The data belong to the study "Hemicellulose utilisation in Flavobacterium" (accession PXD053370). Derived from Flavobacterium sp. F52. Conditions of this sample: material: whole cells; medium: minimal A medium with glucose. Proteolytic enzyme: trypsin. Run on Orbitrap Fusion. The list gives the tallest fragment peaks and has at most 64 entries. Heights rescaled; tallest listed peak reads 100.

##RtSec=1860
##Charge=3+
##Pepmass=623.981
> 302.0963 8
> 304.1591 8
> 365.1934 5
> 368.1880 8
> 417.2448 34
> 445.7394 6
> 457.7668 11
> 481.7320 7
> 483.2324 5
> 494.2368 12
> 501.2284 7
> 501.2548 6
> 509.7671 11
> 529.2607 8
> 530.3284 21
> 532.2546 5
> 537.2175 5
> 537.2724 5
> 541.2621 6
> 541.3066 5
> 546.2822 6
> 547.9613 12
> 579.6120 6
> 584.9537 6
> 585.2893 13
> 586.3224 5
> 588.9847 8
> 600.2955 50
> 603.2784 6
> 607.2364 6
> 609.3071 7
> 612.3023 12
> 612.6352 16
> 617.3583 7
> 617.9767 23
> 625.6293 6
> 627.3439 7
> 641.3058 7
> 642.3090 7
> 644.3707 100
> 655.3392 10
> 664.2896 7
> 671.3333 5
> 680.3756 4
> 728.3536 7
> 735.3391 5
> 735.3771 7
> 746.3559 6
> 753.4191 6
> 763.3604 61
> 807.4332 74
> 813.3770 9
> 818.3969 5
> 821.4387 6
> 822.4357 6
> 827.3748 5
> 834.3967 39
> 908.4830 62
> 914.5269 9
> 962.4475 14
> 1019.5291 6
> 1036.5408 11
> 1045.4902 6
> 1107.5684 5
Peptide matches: {"VKADDAYAQTYNIIER": 0.75, "VKADDAYAQTYNILER": 0.25}
Mass alone cannot separate the I and L versions.
Identified fragments for the first candidate:
302.0963  int. ADD
304.1591  y2
417.2448  y3
445.7394  y7-H2O 2+
481.7320  b9 2+
509.7671  y8-H2O 2+
529.2607  b5
530.3284  y4
532.2546  b10 2+
600.2955  b6
617.9767  prec-H2O 3+
627.3439  y5-NH3
644.3707  y5
763.3604  b7
807.4332  y6
813.3770  y14-NH3 2+
834.3967  b8
908.4830  y7
962.4475  b9
1036.5408  y8
1045.4902  b10-H2O
1107.5684  y9